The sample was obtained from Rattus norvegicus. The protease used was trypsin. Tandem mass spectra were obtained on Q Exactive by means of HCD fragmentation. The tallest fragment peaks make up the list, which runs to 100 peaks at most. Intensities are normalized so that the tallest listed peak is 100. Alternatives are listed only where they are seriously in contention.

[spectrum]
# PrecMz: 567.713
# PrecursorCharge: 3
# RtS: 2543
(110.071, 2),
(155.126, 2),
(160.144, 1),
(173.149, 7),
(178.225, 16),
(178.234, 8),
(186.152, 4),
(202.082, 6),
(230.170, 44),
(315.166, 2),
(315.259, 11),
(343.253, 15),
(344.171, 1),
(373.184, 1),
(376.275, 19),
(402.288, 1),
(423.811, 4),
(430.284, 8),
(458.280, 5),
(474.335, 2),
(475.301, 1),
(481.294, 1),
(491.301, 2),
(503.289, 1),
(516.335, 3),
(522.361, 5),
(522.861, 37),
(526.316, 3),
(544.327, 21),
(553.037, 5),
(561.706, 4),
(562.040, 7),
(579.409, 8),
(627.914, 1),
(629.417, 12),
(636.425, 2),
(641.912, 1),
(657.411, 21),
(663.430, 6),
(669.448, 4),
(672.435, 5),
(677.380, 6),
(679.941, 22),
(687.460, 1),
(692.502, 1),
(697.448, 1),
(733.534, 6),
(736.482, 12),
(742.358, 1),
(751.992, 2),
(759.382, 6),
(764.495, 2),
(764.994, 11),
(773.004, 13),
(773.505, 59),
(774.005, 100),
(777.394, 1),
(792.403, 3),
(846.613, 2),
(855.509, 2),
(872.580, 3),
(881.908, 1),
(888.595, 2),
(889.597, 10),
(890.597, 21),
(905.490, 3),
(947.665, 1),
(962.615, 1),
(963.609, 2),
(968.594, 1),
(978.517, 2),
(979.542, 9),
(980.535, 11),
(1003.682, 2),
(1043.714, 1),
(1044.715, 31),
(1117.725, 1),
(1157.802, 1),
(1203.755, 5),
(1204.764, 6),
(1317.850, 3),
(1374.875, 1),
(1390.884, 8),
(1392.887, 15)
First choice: [TMT6plex]-ISNIPTIK[TMT6plex]K[TMT6plex]
Confidence: 99%
Mods: a TMT 6/10/11-plex tag on the N-terminus, a TMT 6/10/11-plex tag on K8 and a TMT 6/10/11-plex tag on K9
Chemical formula: C70[13C]12H144N15[15N]3O19
Calculated monoisotopic mass: 1700.1169 Da
Bonds covered: 8 of 8
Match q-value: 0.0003
Measured neutral mass: 1700.117 Da
Residues the ladder does not order: none
Fragment matches: whole tag at 230.170 | internal SNI at 315.166 | a1 at 315.259 | b1 at 343.253 | y1 at 376.275 | a2 at 402.288 | y3++ at 423.811 | b2 at 430.284 | y4++ at 474.335 | a3 at 516.335 | y5++ at 522.861 | b3-H2O at 526.316 | b3 at 544.327 | precursor-H2O+++ at 561.706 | precursor-NH3+++ at 562.040 | y6++ at 579.409 | y7-NH3++ at 627.914 | a4 at 629.417 | y7++ at 636.425 | b4 at 657.411 | b8++ at 663.430 | internal PTIK[TMT6plex] at 669.448 | y8++ at 679.941 | y2 at 733.534 | y3 at 846.613 | b6 at 855.509 | y4 at 947.665 | b7 at 968.594 | y5 at 1044.715 | y6 at 1157.802